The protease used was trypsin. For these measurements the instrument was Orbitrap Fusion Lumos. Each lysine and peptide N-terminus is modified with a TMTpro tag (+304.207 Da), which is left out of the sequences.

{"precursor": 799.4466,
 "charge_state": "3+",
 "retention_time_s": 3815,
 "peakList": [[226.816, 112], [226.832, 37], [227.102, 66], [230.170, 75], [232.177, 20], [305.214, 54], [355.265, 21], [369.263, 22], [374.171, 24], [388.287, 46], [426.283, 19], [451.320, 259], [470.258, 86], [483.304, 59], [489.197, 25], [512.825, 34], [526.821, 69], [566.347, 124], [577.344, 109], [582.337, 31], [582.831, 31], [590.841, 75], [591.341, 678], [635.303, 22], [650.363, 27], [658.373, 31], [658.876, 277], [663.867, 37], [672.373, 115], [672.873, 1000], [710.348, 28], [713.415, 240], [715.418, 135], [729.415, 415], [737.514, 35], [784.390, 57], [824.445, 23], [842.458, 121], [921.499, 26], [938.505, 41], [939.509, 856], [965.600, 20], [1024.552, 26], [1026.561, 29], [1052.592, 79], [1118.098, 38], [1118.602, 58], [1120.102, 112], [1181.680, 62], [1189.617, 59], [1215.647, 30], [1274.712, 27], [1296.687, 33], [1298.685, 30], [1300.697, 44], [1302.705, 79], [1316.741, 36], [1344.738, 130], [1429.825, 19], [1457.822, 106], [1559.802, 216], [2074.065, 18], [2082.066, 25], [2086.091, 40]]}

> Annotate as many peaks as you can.
451.320 -> y1 +K, 566.347 -> y2 +D, 713.415 -> y3 +F, 842.458 -> y4 +E, 939.509 -> y5 +P, 470.258 -> y5^2, 1052.592 -> y6 +I, 1215.647 -> y7 +Y, 737.514 -> b1 +K, 369.263 -> b1^2, 426.283 -> b2^2 +N, 965.600 -> b3 +N, 483.304 -> b3^2, 526.821 -> b4^2 +S, 1181.680 -> b5 +E, 591.341 -> b5^2, 1344.738 -> b6 +Y, 672.873 -> b6^2, 1457.822 -> b7 +I, 729.415 -> b7^2, 824.445 -> y4-H2O, 921.499 -> y5-H2O, 582.337 -> b5-H2O^2, 582.831 -> b5-NH3^2, 663.867 -> b6-H2O^2, 1316.741 -> a6, 1429.825 -> a7, 227.102 -> int PE, 374.171 -> int PEF, 489.197 -> int PEFD, 305.214 -> intact tag

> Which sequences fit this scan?
KNNSEYIPEFDK (confidence 99%)

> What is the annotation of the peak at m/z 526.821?
The ion b4^2 accounts for m/z 526.821: the first 4 residues (KNNS), charge 2+.